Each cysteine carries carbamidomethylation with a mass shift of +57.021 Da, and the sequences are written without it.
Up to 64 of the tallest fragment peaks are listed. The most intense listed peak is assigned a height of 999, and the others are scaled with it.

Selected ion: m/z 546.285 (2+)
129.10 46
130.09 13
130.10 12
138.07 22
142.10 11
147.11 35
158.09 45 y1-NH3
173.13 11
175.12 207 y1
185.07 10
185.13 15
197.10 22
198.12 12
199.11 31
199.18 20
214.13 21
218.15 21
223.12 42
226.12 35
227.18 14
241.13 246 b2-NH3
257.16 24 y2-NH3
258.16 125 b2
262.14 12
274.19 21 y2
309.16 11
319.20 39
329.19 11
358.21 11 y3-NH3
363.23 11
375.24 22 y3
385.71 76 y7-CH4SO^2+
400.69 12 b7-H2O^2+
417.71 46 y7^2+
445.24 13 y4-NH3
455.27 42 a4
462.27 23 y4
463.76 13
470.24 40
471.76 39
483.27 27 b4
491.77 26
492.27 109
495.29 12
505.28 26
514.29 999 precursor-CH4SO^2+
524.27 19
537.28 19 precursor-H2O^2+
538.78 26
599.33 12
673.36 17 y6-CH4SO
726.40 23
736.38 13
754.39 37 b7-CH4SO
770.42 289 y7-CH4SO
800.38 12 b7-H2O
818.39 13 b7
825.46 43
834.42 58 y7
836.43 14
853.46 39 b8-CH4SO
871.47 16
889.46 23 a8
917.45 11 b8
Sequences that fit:
  TRPQM(+15.99)STVR (confidence 99%)
PTMs: oxidation on M5; Molecular formula: C43H78N16O15S; Theoretical neutral mass: 1090.5553 Da; Bonds covered: 6 of 8; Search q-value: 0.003; Observed mass: 1090.555 Da; Residues whose order the peaks leave open: T1-R2, P3-Q4

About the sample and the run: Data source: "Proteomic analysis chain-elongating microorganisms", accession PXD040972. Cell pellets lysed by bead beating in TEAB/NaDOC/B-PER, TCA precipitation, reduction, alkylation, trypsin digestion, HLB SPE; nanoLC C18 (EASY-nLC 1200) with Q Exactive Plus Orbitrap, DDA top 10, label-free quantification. Sample conditions: organism: Clostridium kluyveri-dominated enrichment culture; material: cell pellet; medium: mineral medium. Cleaved with trypsin. Frag. method: HCD.